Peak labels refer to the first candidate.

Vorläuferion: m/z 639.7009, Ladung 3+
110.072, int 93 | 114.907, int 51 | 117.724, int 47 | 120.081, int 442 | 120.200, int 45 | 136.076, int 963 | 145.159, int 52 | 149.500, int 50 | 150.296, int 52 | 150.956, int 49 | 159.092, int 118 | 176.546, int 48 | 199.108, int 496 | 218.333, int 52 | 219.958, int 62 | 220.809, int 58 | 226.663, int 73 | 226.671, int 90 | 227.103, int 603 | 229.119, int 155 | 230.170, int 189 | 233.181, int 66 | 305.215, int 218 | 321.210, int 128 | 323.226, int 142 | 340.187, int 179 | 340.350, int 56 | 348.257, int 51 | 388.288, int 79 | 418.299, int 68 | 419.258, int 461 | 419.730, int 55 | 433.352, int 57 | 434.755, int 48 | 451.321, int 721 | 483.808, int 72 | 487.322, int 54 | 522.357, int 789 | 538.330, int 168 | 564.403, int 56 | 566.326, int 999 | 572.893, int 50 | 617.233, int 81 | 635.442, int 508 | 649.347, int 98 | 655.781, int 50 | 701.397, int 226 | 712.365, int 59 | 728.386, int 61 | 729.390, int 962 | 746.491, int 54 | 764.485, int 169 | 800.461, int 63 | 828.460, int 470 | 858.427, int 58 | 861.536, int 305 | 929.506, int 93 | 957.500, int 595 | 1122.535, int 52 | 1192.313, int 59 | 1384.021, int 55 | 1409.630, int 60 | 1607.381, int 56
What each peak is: 451.321 y1, 522.357 y2, 635.442 y3, 764.485 y4, 861.536 y5, 419.258 b1, 566.326 b2, 729.390 b3, 828.460 b4, 957.500 b5, 712.365 b3-NH3, 538.330 a2, 701.397 a3, 800.461 a4, 929.506 a5, 199.108 internal PE-CO, 227.103 internal PE, 229.119 internal VE, 340.187 internal PEL, 120.081 imm(F), 136.076 imm(Y), 305.215 cleaved tag
Plausible peptides:
1. [TMTpro]-NFYVEVPELAK[TMTpro] (near certain, 99%)
Chemical formula: C78[13C]14H143N15[15N]4O24 | Calculated mass: 1916.0904 Da | Mass error: -5.0 ppm | Backbone bonds with an ion: 10 of 10 | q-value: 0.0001 | Protein: Probable ATP-dependent RNA helicase DDX46 (DDX46, Q7L014) | Location: 334-344

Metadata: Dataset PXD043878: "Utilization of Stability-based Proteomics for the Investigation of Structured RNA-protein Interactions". The sample analysed here came from Homo sapiens. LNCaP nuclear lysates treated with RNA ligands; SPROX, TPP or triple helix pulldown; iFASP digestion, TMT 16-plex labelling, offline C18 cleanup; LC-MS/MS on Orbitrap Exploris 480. Sample conditions: strain: LNCaP; material: nuclear lysate. The protease used was trypsin. The mass spectrometer used was Orbitrap Exploris 480, with HCD as the fragmentation method.